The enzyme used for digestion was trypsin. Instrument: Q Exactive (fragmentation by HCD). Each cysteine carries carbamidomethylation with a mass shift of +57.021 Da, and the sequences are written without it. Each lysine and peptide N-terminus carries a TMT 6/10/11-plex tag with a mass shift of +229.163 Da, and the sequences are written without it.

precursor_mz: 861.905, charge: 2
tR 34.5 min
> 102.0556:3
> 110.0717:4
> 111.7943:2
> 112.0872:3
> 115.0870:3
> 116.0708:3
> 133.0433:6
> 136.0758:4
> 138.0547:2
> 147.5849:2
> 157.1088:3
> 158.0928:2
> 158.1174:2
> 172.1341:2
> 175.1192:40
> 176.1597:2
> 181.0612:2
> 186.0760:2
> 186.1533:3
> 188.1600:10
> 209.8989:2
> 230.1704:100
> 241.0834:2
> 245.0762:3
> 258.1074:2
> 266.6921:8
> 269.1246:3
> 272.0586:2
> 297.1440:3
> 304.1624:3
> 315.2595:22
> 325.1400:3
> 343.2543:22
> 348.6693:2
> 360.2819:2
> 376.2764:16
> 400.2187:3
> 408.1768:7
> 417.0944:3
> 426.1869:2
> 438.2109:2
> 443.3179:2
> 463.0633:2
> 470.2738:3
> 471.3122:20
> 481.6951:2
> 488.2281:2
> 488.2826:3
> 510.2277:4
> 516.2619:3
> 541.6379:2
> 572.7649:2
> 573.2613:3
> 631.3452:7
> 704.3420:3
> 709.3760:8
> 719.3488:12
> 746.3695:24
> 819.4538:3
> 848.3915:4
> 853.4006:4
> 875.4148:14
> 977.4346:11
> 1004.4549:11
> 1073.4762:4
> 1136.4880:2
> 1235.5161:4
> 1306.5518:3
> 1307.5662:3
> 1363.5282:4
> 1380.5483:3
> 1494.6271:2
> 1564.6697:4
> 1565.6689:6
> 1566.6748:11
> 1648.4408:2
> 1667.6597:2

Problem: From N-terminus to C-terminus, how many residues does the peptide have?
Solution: Residue count: 12.

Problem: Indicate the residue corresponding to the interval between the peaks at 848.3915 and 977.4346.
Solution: Subtraction gives 129.0431, which matches the residue mass of glutamate (E) (129.0426).

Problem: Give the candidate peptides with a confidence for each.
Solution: LQCDEECAALER - very strong, 99%

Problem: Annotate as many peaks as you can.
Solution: 175.12 [y1] | 304.16 [y2] | 488.28 [y4] | 719.35 [y6] | 848.39 [y7] | 977.43 [y8] | 1380.55 [y11] | 343.25 [b1] | 471.31 [b2] | 631.35 [b3] | 746.37 [b4] | 875.41 [b5] | 1004.45 [b6] | 1235.52 [b8] | 1306.55 [b9] | 157.11 [y1-H2O] | 158.09 [y1-NH3] | 400.22 [y3-NH3] | 470.27 [y4-H2O] | 1363.53 [y11-NH3] | 315.26 [a1] | 443.32 [a2] | 245.08 [int(DE)] | 102.06 [imm E] | 112.09 [imm R-NH3] | 133.04 [imm C(cam)] | 230.17 [intact tag] | 1307.57 [b9 iso1]

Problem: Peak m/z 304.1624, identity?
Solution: That's y2 at m/z 304.1624, in other words the last 2 residues (ER), charge 1+.